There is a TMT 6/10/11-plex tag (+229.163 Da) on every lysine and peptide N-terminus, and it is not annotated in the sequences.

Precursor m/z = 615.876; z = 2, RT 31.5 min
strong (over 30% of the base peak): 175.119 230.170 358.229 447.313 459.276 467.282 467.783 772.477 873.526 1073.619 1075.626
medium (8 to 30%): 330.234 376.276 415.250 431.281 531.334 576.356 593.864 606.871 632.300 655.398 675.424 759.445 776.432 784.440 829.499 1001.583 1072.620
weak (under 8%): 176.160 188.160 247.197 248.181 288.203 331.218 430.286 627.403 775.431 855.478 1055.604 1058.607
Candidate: QTPVEAK
ID confidence: 99%
Matched intensity: 54%
Backbone bonds with an ion: 6 of 6
Neutral mass: 1229.737 Da
Order not fixed by the main ion series: none
Peak labels: 376.276 y1 +K, 447.313 y2 +A, 576.356 y3 +E, 675.424 y4 +V, 772.477 y5 +P, 873.526 y6 +T, 358.229 b1 +Q, 459.276 b2 +T, 655.398 b4 +PV, 784.440 b5 +E, 855.478 b6 +A, 430.286 y2-NH3, 330.234 a1, 431.281 a2, 627.403 a4, 606.871 prec-H2O²⁺, 230.170 whole tag

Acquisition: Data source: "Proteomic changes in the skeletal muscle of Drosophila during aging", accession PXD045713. The sample was sourced from Drosophila melanogaster. Sample conditions: run type: fraction series; strain: w1118; material: thorax (skeletal muscle), male; mixed conditions: age 1 week and 8 weeks; fraction: 12. Digest: trypsin. Acquired on Orbitrap Fusion with HCD.